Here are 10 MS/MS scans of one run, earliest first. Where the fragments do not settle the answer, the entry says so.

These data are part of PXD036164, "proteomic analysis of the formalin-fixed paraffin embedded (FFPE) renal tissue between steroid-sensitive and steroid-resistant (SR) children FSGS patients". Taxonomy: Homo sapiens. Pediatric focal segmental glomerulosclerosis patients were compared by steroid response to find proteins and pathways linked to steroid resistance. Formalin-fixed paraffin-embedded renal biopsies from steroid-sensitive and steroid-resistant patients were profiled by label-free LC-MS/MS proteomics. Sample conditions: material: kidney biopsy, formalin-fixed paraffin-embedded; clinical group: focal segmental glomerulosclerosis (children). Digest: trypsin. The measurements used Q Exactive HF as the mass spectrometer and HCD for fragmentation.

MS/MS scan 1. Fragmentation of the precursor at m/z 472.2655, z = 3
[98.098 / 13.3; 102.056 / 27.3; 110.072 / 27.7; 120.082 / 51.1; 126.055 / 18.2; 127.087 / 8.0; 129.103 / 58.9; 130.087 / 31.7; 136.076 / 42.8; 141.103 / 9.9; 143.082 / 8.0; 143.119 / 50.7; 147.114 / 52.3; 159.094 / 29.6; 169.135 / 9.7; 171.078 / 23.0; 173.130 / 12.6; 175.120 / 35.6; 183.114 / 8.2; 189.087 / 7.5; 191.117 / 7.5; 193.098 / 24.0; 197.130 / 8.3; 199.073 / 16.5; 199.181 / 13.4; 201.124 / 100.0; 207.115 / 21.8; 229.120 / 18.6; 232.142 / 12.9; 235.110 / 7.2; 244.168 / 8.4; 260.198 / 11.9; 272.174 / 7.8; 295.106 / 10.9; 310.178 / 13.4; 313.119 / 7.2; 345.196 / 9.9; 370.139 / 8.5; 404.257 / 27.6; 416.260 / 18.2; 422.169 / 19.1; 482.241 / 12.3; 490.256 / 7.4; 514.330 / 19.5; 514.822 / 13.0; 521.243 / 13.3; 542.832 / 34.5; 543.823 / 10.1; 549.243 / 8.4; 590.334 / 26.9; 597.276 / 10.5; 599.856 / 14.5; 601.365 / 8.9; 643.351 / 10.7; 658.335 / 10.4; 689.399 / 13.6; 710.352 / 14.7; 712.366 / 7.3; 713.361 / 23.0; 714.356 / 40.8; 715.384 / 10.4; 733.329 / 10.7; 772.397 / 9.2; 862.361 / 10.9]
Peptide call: ESNGPVK(+14.02)VWGSIK
Posterior probability: 0.90
Share of listed intensity explained: 31%
Protein match: Superoxide dismutase [Cu-Zn] (SOD1, P00441)
Labelled peaks: 102.056 -> a1, 129.103 -> y1-H2O, 130.087 -> y1-NH3, 147.114 -> y1, 159.094 -> Imm-W, 189.087 -> a2, 199.073 -> b2-H2O, 260.198 -> y2, 313.119 -> b3-H2O, 370.139 -> b4-H2O, 404.257 -> y4, 416.260 -> y7^2, 542.832 -> y10^2, 590.334 -> y5, 599.856 -> y11^2, 689.399 -> y6

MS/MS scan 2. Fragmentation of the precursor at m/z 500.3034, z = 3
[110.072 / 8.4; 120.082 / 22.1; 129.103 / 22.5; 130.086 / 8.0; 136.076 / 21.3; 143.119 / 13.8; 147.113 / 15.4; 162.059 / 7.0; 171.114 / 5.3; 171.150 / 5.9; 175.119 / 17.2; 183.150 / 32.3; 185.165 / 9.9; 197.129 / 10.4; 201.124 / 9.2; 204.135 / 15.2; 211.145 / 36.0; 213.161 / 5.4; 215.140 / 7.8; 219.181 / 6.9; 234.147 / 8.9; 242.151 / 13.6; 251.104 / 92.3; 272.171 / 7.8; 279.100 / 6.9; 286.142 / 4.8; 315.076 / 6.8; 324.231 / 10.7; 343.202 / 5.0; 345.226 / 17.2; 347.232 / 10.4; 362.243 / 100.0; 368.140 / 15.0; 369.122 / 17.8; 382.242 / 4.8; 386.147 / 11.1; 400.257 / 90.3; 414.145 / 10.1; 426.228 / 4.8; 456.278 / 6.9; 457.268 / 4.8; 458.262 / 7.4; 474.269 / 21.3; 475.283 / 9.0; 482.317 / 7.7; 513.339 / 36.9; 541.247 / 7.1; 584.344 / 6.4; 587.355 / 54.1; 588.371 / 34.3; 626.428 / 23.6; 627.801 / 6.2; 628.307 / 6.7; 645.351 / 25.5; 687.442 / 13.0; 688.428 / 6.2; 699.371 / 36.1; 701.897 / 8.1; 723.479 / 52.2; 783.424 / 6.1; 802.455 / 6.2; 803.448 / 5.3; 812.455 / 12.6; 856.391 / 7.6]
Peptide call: AK(+14.02)EIGADLVLQISK
Posterior probability: 0.75
Not ruled out: AKE(+14.02)IGADLVLQISK (0.10)
Same sequence; the site is what is uncertain.
Protein match: Sorbitol dehydrogenase (SORD, Q00796)
Labelled peaks (top candidate): 129.103 -> y1-H2O, 130.086 -> y1-NH3, 147.113 -> y1, 197.129 -> b2-NH3, 234.147 -> y2, 343.202 -> b3, 347.232 -> y3, 456.278 -> b4, 458.262 -> y4-NH3, 475.283 -> y4, 584.344 -> b6, 588.371 -> y5, 687.442 -> y6, 699.371 -> b7, 812.455 -> b8

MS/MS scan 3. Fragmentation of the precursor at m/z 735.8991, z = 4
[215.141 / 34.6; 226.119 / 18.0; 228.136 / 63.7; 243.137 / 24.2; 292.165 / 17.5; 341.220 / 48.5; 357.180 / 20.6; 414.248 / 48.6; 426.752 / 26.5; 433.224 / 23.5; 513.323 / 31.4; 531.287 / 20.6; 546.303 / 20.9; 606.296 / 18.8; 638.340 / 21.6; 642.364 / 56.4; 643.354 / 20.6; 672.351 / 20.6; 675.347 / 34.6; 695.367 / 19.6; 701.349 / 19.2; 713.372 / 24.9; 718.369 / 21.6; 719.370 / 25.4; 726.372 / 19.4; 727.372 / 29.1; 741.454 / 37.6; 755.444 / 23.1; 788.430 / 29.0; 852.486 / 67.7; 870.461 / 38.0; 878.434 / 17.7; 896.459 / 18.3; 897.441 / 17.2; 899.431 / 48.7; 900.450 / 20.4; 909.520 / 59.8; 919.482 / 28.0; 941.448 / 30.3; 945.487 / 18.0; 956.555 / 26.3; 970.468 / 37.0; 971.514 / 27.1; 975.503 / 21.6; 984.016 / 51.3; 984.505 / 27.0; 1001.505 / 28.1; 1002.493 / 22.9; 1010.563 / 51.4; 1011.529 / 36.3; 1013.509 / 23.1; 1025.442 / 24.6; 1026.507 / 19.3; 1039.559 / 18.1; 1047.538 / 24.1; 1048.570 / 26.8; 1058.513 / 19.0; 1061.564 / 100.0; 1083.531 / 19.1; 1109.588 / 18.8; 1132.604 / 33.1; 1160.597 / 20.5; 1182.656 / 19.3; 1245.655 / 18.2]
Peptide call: IGGAGSYIYEKPLAEGPQVTGPIEVPAAR
Posterior probability: 0.90
Share of listed intensity explained: 28%
Protein match: Cysteine-rich protein 2 (CRIP2, P52943)
Cleavage: one end was not made by the enzyme
Labelled peaks: 228.136 -> b3, 414.248 -> y4, 426.752 -> y8^2, 513.323 -> y5, 606.296 -> b7, 642.364 -> y6, 675.347 -> b13^2, 701.349 -> b8-H2O, 719.370 -> b8, 755.444 -> y7, 852.486 -> y8, 909.520 -> y9, 1010.563 -> y10

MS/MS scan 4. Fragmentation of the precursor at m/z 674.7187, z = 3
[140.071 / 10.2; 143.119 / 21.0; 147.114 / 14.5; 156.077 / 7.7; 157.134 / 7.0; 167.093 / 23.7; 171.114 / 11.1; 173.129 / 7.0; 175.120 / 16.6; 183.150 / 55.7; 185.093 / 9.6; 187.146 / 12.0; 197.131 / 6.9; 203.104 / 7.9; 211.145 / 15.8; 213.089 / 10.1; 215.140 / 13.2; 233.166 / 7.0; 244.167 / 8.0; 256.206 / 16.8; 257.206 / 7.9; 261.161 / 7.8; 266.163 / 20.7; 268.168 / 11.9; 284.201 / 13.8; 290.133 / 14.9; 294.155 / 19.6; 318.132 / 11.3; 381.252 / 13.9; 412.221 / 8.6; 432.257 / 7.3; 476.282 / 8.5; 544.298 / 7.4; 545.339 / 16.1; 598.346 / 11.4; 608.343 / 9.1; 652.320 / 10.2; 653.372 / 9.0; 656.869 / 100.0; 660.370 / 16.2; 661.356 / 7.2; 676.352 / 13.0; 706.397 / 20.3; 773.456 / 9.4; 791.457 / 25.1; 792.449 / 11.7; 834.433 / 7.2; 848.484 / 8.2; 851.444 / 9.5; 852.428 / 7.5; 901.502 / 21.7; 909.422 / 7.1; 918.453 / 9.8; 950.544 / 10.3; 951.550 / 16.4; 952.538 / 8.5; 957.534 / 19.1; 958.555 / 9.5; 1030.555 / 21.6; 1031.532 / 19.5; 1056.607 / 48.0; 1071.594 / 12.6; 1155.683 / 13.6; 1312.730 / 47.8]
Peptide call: ETPIGLVPK(+57.02)EGALDLSGLR
Posterior probability: 0.70
Not ruled out: anything else (0.30)
Labelled peaks: 175.120 -> y1, 203.104 -> a2, 213.089 -> b2-H2O, 268.168 -> int PIG, 381.252 -> int PIGL, 412.221 -> int PK(+57.02)E, 432.257 -> y4, 545.339 -> y5, 608.343 -> y11^2, 656.869 -> y12^2, 660.370 -> y6, 706.397 -> y13^2, 773.456 -> y7, 791.457 -> y15^2, 901.502 -> y9, 1030.555 -> y10, 1312.730 -> y12

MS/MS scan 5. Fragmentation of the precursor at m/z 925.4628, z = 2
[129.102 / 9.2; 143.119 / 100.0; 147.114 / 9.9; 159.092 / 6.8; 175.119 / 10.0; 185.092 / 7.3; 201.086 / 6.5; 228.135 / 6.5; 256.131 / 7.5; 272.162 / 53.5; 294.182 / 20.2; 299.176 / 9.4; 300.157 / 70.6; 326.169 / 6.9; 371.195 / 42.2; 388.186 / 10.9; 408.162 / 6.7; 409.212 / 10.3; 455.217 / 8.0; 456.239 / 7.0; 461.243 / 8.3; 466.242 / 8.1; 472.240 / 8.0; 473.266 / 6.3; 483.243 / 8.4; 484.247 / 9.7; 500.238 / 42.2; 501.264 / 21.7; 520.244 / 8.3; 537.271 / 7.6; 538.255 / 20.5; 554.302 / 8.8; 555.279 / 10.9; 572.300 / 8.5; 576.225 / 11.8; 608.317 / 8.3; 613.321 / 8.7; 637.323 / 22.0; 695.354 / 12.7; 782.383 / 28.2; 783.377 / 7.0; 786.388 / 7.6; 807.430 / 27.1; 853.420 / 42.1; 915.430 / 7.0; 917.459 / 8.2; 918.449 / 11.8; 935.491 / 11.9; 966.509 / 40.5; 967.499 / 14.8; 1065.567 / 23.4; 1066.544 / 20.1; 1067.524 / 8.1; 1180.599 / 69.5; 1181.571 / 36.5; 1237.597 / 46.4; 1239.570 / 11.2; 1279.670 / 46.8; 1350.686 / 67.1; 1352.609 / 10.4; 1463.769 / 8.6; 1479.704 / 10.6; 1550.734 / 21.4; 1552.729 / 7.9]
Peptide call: (+57.02)-LEAELGNMQGLVEDFK
Posterior probability: 0.70
Not ruled out: anything else (0.30)
Labelled peaks: 129.102 -> y1-H2O, 143.119 -> a1, 147.114 -> y1, 272.162 -> a2, 294.182 -> y2, 299.176 -> int QGL, 300.157 -> b2, 371.195 -> b3, 409.212 -> y3, 472.240 -> a4, 500.238 -> b4, 520.244 -> y4-H2O, 538.255 -> y4, 613.321 -> b5, 637.323 -> y5, 807.430 -> y7, 915.430 -> b8, 935.491 -> y8, 1237.597 -> y11, 1350.686 -> y12

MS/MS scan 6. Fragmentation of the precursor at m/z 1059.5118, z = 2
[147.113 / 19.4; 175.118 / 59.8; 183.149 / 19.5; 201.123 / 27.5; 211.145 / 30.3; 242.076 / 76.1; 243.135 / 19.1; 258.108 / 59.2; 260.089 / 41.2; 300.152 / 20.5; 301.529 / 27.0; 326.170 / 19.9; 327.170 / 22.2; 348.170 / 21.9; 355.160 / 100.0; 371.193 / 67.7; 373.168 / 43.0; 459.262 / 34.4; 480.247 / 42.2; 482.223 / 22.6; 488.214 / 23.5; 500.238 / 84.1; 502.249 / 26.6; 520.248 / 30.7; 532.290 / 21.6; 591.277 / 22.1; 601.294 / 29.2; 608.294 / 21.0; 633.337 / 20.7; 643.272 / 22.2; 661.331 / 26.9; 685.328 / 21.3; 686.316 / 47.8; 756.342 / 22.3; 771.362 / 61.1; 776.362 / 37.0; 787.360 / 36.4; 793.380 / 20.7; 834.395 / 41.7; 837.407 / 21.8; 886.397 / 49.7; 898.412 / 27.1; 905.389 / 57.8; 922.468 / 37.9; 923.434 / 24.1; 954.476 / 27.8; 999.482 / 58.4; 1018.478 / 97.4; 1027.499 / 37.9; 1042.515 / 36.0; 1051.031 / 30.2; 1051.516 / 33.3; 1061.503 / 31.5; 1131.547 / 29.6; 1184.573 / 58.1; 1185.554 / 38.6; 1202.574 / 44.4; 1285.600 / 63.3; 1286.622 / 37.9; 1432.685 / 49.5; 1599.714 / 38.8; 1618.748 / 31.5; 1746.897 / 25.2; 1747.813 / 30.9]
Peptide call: (+27.99)-TQLEWTEAILEDEQTQR
Posterior probability: 0.90
Share of listed intensity explained: 38%
Protein match: Ribosome-binding protein 1 (RRBP1, Q9P2E9)
Labelled peaks: 175.118 -> y1, 258.108 -> b2, 371.193 -> b3, 482.223 -> b4-H2O, 488.214 -> int WTEA, 500.238 -> b4, 532.290 -> y4, 661.331 -> y5, 686.316 -> b5, 776.362 -> y6, 787.360 -> b6, 898.412 -> b7-H2O, 905.389 -> y7, 1018.478 -> y8, 1131.547 -> y9, 1184.573 -> y10-H2O, 1185.554 -> y10-NH3, 1432.685 -> y12, 1618.748 -> y13, 1747.813 -> y14

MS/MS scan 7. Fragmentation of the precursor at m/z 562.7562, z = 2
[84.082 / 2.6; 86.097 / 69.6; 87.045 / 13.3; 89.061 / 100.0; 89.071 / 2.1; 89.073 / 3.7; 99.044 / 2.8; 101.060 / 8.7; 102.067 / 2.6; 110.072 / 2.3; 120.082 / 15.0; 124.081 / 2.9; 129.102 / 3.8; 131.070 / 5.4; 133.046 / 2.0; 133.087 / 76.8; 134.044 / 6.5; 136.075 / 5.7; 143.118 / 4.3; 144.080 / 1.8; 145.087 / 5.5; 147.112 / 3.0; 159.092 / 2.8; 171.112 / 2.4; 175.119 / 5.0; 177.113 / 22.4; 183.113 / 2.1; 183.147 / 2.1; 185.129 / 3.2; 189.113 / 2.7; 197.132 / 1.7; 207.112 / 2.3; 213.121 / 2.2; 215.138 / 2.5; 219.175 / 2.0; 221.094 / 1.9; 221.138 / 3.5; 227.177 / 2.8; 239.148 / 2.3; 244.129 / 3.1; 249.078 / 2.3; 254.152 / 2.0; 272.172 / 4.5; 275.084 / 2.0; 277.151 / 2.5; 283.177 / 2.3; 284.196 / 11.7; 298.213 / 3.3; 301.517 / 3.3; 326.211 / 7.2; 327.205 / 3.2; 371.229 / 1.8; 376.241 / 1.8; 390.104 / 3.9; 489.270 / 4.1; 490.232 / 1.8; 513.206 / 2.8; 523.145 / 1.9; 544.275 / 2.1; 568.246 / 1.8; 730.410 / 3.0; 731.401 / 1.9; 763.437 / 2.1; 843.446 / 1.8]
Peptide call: (+27.99)-ALLYLC(+57.02)GGDD
Posterior probability: 0.40
Not ruled out: anything else (0.60)
Labelled peaks: 86.097 -> Imm-L/I, 134.044 -> y1, 136.075 -> Imm-Y, 185.129 -> a2, 213.121 -> b2, 298.213 -> a3, 326.211 -> b3, 489.270 -> b4, 523.145 -> y5

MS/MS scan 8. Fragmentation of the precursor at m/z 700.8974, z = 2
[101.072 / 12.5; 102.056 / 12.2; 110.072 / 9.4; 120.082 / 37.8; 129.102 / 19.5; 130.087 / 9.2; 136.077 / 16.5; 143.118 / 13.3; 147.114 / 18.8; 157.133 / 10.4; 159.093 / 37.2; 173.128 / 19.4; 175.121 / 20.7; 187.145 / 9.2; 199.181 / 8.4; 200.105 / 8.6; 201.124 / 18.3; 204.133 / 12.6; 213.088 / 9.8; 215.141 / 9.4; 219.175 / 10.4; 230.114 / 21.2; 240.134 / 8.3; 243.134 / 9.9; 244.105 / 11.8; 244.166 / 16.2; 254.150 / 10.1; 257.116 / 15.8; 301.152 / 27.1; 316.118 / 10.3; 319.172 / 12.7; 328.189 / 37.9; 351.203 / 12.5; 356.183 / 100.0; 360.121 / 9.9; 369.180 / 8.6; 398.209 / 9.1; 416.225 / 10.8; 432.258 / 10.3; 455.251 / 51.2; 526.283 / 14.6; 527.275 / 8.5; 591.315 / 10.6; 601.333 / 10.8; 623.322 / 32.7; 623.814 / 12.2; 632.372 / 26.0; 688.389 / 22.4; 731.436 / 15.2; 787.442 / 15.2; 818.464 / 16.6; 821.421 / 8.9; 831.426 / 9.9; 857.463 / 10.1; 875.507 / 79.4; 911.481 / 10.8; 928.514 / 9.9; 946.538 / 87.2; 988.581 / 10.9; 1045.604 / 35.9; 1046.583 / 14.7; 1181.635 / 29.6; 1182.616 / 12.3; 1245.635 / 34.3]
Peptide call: (+27.99)-LDVVAGSVTVLSGR
Posterior probability: 0.90
Share of listed intensity explained: 45%
Protein match: EMILIN-1 (EMILIN1, Q9Y6C2)
Labelled peaks: 173.128 -> int VT-CO, 175.121 -> y1, 201.124 -> int VT, 257.116 -> b2, 319.172 -> y3, 328.189 -> a3, 356.183 -> b3, 432.258 -> y4, 455.251 -> b4, 526.283 -> b5, 632.372 -> y6, 731.436 -> y7, 818.464 -> y8, 875.507 -> y9, 928.514 -> y10-H2O, 946.538 -> y10, 1045.604 -> y11

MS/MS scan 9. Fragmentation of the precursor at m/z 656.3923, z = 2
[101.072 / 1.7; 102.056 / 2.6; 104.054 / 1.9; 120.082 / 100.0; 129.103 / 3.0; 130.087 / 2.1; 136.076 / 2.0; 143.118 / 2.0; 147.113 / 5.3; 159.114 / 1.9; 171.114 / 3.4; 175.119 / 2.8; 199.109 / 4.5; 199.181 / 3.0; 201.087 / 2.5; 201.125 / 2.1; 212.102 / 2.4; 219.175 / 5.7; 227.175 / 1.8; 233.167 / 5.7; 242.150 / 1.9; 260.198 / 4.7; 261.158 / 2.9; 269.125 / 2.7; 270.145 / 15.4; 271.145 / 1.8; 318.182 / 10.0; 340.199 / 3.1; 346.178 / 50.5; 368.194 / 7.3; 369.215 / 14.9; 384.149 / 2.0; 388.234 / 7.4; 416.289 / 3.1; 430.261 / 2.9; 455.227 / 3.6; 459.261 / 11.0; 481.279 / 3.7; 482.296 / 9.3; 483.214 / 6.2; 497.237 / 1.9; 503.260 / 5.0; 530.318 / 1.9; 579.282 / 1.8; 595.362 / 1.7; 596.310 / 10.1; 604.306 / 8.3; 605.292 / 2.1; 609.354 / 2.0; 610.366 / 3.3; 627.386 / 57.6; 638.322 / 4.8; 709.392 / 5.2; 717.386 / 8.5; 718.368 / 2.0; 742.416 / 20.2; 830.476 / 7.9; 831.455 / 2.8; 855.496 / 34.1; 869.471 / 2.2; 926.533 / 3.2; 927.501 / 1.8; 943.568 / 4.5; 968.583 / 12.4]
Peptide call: (+27.99)-LQVLLLTDGVGR
Posterior probability: 0.90
Share of listed intensity explained: 17%
Protein match: Cubilin (CUBN, O60494)
Labelled peaks: 101.072 -> Imm-Q, 175.119 -> y1, 242.150 -> a2, 270.145 -> b2, 369.215 -> b3, 388.234 -> y4, 482.296 -> b4, 503.260 -> y5, 604.306 -> y6, 717.386 -> y7, 830.476 -> y8, 926.533 -> y9-NH3, 943.568 -> y9

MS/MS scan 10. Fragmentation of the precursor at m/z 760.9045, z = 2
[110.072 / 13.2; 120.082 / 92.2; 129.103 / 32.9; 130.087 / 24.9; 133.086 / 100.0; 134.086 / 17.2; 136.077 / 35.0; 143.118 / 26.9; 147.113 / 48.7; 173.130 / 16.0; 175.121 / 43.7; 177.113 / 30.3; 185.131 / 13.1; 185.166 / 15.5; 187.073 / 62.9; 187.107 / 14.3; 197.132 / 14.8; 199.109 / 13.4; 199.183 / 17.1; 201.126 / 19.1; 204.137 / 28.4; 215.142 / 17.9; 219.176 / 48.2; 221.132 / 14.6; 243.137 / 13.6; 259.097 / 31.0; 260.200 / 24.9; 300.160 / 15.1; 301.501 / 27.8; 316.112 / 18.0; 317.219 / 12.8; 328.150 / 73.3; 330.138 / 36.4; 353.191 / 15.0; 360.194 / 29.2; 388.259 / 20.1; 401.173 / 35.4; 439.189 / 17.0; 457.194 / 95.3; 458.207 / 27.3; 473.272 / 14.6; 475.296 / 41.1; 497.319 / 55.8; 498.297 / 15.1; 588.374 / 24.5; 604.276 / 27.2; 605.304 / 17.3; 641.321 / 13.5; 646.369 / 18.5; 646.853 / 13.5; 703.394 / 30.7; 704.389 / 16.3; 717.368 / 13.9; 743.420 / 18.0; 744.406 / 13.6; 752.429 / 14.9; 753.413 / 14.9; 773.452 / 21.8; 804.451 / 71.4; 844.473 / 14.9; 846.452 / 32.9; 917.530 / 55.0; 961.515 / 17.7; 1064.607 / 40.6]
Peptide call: (+27.99)-IGEEFLTDLSQLK
Posterior probability: 0.90
Share of listed intensity explained: 40%
Protein match: Glycogen phosphorylase, brain form (PYGB, P11216)
Labelled peaks: 120.082 -> Imm-F, 129.103 -> y1-H2O, 130.087 -> y1-NH3, 147.113 -> y1, 199.109 -> b2, 260.200 -> y2, 300.160 -> a3, 328.150 -> b3, 388.259 -> y3, 439.189 -> b4-H2O, 457.194 -> b4, 475.296 -> y4, 588.374 -> y5, 604.276 -> b5, 703.394 -> y6, 804.451 -> y7, 917.530 -> y8, 1064.607 -> y9